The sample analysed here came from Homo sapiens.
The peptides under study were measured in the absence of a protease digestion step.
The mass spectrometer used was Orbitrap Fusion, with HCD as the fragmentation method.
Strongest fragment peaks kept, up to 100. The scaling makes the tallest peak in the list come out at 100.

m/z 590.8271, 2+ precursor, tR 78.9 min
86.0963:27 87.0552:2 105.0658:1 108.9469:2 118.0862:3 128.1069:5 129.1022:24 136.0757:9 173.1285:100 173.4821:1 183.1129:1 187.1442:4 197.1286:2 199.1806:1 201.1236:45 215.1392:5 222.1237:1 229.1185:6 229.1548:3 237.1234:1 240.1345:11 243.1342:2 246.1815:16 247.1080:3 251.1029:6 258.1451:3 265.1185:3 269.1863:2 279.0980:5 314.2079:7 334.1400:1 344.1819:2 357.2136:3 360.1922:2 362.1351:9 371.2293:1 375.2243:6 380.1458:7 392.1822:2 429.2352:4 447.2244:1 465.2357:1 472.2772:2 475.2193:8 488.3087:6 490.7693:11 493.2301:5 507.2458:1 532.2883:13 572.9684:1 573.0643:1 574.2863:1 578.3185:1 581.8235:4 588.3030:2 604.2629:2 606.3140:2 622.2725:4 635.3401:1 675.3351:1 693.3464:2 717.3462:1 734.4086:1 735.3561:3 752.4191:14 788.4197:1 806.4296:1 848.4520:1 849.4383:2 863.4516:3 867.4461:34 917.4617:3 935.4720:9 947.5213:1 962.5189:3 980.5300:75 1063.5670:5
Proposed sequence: SIIDYTLEKV (very high, 99%)
Formula: C54H89N11O18
Monoisotopic mass: 1179.6387 Da
Matched intensity: 86%
Backbone bonds with an ion: 7 of 9
Protein match: Zinc finger E-box-binding homeobox 2 (ZEB2, O60315)
Residues: 524-533
Observed mass: 1179.640 Da
Marked peaks: 86.0963 = immonium L/I, 118.0862 = y_1, 136.0757 = immonium Y, 173.1285 = a_2, 183.1129 = b_2-H2O, 187.1442 = TL-CO internal, 197.1286 = TL-H2O internal, 201.1236 = b_2, 215.1392 = TL internal, 229.1185 = ID internal, 229.1548 = y_2-NH3, 237.1234 = YT-CO internal, 240.1345 = EK-H2O internal, 243.1342 = LE internal, 246.1815 = y_2, 247.1080 = YT-H2O internal, 251.1029 = DY-CO internal, 258.1451 = EK internal, 265.1185 = YT internal, 279.0980 = DY internal, 314.2079 = b_3, 344.1819 = TLE internal, 357.2136 = y_3-H2O, 362.1351 = DYT-H2O internal, 371.2293 = LEK internal, 375.2243 = y_3, 380.1458 = DYT internal, 392.1822 = IDY internal, 429.2352 = b_4, 472.2772 = TLEK internal, 488.3087 = y_4, 490.7693 = y_8²⁺, 493.2301 = IDYT internal, 507.2458 = YTLE internal, 532.2883 = b_9²⁺, 574.2863 = b_5-H2O, 581.8235 = prec-H2O²⁺, 675.3351 = b_6-H2O, 693.3464 = b_6, 734.4086 = y_6-H2O, 752.4191 = y_6, 788.4197 = b_7-H2O, 806.4296 = b_7, 849.4383 = y_7-H2O, 867.4461 = y_7, 917.4617 = b_8-H2O, 935.4720 = b_8, 962.5189 = y_8-H2O, 980.5300 = y_8, 1063.5670 = b_9